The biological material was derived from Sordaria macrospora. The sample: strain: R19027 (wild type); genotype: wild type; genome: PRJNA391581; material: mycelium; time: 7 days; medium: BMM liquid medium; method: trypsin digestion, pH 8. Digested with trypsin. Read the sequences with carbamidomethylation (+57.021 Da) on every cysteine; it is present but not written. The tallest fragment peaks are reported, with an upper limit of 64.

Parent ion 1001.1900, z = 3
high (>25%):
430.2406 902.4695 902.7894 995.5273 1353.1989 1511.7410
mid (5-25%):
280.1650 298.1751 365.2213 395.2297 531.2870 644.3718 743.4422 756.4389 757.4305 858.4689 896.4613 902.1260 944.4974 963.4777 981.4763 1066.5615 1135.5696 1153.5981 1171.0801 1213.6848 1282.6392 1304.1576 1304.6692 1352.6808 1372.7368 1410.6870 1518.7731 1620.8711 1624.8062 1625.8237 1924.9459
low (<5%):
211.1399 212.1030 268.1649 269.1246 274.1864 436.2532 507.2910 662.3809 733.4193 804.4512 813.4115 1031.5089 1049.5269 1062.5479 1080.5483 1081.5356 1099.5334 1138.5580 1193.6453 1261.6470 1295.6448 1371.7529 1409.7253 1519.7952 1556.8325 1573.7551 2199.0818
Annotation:
m/z 268.1649: int PGL
m/z 280.1650: b3-H2O
m/z 298.1751: b3
m/z 395.2297: b4
m/z 430.2406: y4
m/z 436.2532: int PPGLA
m/z 507.2910: int PPGLAA
m/z 531.2870: y5
m/z 644.3718: y6
m/z 662.3809: b7
m/z 733.4193: b8
m/z 743.4422: y7
m/z 804.4512: b9
m/z 858.4689: y8
m/z 995.5273: y9
m/z 1049.5269: y10-NH3
m/z 1066.5615: y10
m/z 1135.5696: y11-H2O
m/z 1153.5981: y11
m/z 1282.6392: y12
m/z 1295.6448: y28-NH3 2+
m/z 1304.1576: y28 2+
m/z 1304.6692: y28 2+ isotope
m/z 1352.6808: y29 2+
m/z 1410.6870: y14
m/z 1511.7410: y15
m/z 1624.8062: y16
m/z 1924.9459: y20
Possible identities:
1. SPLPPGLAATTAGGSVLTGAESAHDVLTPGTR [confident]
PTMs: none | Molecular formula: C129H213N37O45 | Monoisotopic mass: 3000.5516 Da | Mass error: -1.2 ppm | Cleavages seen: 18 of 31 | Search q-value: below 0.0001 | Taxon: Sordaria macrospora